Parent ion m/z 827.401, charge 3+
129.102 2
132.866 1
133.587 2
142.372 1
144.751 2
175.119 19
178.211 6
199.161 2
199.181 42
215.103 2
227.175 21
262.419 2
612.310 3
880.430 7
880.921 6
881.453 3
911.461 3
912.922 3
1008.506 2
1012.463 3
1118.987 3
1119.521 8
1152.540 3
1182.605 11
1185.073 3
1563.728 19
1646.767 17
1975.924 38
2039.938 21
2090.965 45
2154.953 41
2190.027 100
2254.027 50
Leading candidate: IIVDSEIM(ox)HEDDRLWPQPDR (90%)
Modified residues: oxidation on M8
Formula: C107H166N30O36S
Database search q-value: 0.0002
Precursor neutral mass: 2479.181 Da
Order taken from the database: S5-M8, H9-D11, D12-R13, L14-W15, P16-D19
Labelled peaks:
  2190.027 y18-CH4SO
  2254.027 y18
  2090.965 y17-CH4SO
  199.181 a2
  2154.953 y17
  1975.924 y16-CH4SO
  2039.938 y16
  227.175 b2
  1563.728 y12
  175.119 y1
  1646.767 y13-CH4SO
  1182.605 y9
  612.310 y5
  1118.987 y18-NH3 2+
  911.461 y7
  215.103 VD internal

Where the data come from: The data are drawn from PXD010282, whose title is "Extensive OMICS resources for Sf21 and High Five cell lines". Species listed for the study: Spodoptera frugiperda and Trichoplusia ni. Recorded for this sample: strain: High Five; material: cells; extract: tryptic peptides, high pH reversed-phase prefractionated; method: MaxQuant Andromeda peak list, HCD FTMS. Digest: trypsin. Fragment peaks have been charge-reduced to 1+ wherever their charge could be determined.